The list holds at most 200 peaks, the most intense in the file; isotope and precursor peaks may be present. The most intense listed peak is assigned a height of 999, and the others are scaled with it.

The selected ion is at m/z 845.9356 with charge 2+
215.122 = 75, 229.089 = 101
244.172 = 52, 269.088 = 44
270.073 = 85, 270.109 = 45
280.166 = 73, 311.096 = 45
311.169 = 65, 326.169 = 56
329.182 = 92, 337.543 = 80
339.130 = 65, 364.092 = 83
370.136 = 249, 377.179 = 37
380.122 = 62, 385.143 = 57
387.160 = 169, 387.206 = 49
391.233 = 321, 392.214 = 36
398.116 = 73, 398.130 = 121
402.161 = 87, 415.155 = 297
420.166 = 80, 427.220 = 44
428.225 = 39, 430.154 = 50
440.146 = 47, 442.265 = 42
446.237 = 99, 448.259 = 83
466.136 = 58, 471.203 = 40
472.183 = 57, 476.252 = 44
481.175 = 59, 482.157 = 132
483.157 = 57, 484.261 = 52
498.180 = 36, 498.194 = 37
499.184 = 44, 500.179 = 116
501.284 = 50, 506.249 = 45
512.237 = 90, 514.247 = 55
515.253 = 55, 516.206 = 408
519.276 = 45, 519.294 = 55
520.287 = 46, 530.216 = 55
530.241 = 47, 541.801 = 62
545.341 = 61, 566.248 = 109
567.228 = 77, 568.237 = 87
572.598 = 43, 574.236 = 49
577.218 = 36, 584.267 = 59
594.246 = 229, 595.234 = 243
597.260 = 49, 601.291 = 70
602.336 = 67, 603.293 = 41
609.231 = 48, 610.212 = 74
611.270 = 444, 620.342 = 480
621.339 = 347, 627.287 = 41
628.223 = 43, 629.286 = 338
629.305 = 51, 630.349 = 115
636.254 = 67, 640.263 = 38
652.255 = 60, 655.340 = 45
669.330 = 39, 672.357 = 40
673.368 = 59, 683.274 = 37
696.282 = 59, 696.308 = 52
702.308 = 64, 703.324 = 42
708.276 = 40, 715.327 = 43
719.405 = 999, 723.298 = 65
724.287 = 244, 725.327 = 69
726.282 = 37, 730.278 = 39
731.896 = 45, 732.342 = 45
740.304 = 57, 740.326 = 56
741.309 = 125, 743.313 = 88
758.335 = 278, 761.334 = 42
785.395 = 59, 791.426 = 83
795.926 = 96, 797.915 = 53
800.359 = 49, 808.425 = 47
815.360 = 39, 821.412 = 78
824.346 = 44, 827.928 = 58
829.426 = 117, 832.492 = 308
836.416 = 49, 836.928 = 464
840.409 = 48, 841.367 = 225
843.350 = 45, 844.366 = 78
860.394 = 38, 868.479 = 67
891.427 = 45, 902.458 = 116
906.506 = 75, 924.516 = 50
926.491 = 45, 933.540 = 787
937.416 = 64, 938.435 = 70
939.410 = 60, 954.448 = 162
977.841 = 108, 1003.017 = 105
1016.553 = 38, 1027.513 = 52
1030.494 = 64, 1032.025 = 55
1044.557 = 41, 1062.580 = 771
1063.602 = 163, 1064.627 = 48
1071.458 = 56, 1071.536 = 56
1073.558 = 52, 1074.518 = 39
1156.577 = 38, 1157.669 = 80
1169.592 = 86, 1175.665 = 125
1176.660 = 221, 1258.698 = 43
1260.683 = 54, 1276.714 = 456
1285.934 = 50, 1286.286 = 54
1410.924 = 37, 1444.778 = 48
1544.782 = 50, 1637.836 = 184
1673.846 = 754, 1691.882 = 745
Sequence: NNGETLETIVTQFPK
Conf.: confident
Mods: none
Precursor mass error: -0.4 ppm
Backbone bonds with an ion: 11 of 14
Order not fixed by the main ion series: G3-E4, F13-P14
Ions assigned:
  719.41 y6
  933.54 y8
  1062.58 y9
  620.34 y5
  836.93 p-H2O(2+)
  1276.71 y11
  611.27 b6-H2O
  516.21 b5
  629.29 b6
  391.23 y3
  832.49 y7
  415.16 b4
  758.34 b7
  841.37 b8-H2O
  387.16 a4
  954.45 b9-H2O
  741.31 b7-NH3
  1175.67 y10
  398.13 b4-NH3
  630.35 y11-NH3(2+)
  229.09 b2
  329.18 int(VTQ)
  402.16 int(NGET)
  1157.67 y10-H2O
  601.29 a6
  602.34 y5-H2O
  311.17 int(VTQ-H2O)
  740.33 b7-H2O
  1071.54 b10
  519.29 y4
  501.28 y4-H2O
  1544.78 b14
  1444.78 y13-H2O
  731.90 y13(2+)
  269.09 b3-NH3
  476.25 int(VTQF)
  499.18 b5-NH3
  1258.70 y11-H2O
  442.27 int(IVTQ)
  1044.56 y9-H2O
  377.18 int(TQF)
  498.19 b5-H2O

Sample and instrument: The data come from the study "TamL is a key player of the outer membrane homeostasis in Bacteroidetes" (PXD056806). The origin of the sample is Flavobacterium johnsoniae. The digest was prepared with trypsin. The instrument in this experiment was timsTOF Pro.